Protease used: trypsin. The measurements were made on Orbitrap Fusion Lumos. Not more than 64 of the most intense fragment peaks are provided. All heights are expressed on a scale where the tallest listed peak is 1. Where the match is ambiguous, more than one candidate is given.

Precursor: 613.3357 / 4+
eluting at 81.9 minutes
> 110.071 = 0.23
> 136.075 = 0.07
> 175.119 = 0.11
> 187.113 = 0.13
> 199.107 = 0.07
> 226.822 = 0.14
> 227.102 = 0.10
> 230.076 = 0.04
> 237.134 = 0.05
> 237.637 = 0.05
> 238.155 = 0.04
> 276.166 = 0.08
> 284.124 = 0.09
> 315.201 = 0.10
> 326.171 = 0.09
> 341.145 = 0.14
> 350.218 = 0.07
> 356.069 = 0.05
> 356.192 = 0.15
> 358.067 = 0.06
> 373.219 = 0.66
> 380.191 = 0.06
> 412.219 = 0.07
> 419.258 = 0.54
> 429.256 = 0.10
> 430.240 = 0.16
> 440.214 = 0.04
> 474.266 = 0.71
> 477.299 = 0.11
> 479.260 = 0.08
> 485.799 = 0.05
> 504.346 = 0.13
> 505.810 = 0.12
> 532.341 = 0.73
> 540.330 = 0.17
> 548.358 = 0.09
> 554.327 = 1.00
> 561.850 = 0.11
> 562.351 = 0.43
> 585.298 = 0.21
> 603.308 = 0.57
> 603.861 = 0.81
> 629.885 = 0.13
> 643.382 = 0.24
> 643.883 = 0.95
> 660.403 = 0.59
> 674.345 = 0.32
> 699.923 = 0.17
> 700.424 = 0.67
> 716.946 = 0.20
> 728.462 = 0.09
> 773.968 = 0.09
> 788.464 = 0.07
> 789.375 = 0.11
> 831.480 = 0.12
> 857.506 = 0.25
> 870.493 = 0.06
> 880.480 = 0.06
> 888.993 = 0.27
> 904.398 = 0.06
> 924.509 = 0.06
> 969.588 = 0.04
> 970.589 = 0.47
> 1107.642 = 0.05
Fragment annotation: [(175.119, "y(1) +R"), (276.166, "y(2) +T"), (373.219, "y(3) +P"), (187.113, "y(3)^2"), (474.266, "y(4) +T"), (237.637, "y(4)^2"), (603.308, "y(5) +E"), (674.345, "y(6) +A"), (789.375, "y(7) +D"), (904.398, "y(8) +D"), (419.258, "b(1) +(tmtpro)-N"), (532.341, "b(2) +I"), (728.462, "b(4) +PV"), (857.506, "b(5) +E"), (970.589, "b(6) +L"), (1107.642, "b(7) +H"), (554.327, "b(7)^2"), (603.861, "b(8)^2 +V"), (660.403, "b(9)^2 +L"), (716.946, "b(10)^2 +L"), (773.968, "b(11)^2 +N"), (831.480, "b(12)^2 +D"), (888.993, "b(13)^2 +D"), (924.509, "b(14)^2 +A"), (356.192, "y(3)-17"), (585.298, "y(5)-18"), (880.480, "b(13)-17^2"), (504.346, "a(2)"), (199.107, "internal TP"), (230.076, "internal ND"), (237.134, "internal HV"), (326.171, "internal PVE"), (350.218, "internal LHV"), (380.191, "internal ELH"), (479.260, "internal VELH"), (110.071, "Imm-H")]
Leading candidate: (tmtpro)-NIPVELHVLLNDDAETPTR
Probability correct: 99%
Not ruled out: n/a
Modified residues: a TMTpro tag on the N-terminus | Formula: C101[13C]7H177N27[15N]2O35 | Monoisotopic mass: 2449.3137 Da | Backbone bonds with an ion: 17 of 18 | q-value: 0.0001 | Precursor neutral mass: 2449.314 Da | Order taken from the database: P3-V4